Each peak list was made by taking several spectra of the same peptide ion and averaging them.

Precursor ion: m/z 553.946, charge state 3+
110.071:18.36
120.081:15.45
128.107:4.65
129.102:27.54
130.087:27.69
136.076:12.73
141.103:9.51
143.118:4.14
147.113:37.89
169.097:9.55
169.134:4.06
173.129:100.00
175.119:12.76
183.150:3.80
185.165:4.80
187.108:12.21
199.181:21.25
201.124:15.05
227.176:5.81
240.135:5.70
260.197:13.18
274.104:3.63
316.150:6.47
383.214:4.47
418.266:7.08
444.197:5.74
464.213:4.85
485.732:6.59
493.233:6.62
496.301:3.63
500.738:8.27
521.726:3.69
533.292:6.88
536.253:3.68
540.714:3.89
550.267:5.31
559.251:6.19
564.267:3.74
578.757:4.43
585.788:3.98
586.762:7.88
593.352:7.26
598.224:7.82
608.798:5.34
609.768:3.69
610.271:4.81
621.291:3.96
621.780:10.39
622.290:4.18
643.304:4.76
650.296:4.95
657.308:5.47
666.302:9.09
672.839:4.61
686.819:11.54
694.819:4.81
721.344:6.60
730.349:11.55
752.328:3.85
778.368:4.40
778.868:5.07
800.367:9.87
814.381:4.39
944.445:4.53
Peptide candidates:
* SLDVLEGYLVDGTLK with a potassium ion in place of a proton (+37.956 Da) (unlocalised) (confidence 0.99)
Protein: Uncharacterized GST-like protein YibF (yibF, P0ACA1)
Location: 133-147
Matched peaks:
m/z 147.11: y1 +K
m/z 260.20: y2 +L
m/z 418.27: y4 +GT
m/z 533.29: y5 +D
m/z 672.84: y12++
m/z 730.35: y13++ +D
m/z 201.12: b2 +SL
m/z 316.15: b3 +D
m/z 752.33: b7
m/z 129.10: y1-H2O
m/z 130.09: y1-NH3
m/z 721.34: y13-H2O++
m/z 173.13: a2
m/z 274.10: internal DGT
m/z 136.08: immonium Y

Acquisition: The sample analysed here came from Escherichia coli. Fragmentation used: HCD.